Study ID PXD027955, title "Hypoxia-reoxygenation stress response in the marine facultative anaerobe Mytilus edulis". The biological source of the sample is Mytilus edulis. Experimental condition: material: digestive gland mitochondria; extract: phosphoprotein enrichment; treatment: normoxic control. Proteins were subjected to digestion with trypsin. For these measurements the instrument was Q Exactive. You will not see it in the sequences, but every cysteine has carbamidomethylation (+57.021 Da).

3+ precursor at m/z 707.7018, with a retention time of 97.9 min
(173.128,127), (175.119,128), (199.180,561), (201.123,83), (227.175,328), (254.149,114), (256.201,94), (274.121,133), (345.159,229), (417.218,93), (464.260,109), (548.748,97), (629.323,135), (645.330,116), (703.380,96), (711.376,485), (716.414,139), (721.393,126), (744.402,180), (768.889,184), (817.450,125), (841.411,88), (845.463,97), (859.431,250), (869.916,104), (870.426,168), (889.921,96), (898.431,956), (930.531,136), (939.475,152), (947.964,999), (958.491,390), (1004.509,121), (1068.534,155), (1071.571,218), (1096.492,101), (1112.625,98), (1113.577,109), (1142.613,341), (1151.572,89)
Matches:
1) LLVGSDDYGRDLTSVQNLR | 0.99
Calculated monoisotopic mass: 2120.0862 Da
Mass error: -1.2 ppm
Bond coverage: 9 of 18
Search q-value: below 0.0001
Protein: SPTA (MEDL_68691, A0A8S3VPY6)
Protein's organism: Mytilus edulis
Precursor neutral mass: 2120.084 Da
Peak annotations: [(175.12, "y(1)+"), (817.45, "y(7)+"), (930.53, "y(8)+"), (711.38, "y(12)++"), (768.89, "y(13)++"), (869.92, "y(15)++"), (898.43, "y(16)++"), (947.96, "y(17)++"), (1004.51, "y(18)++"), (227.18, "b(2)+"), (889.92, "y(16)-NH3++"), (199.18, "a(2)+")]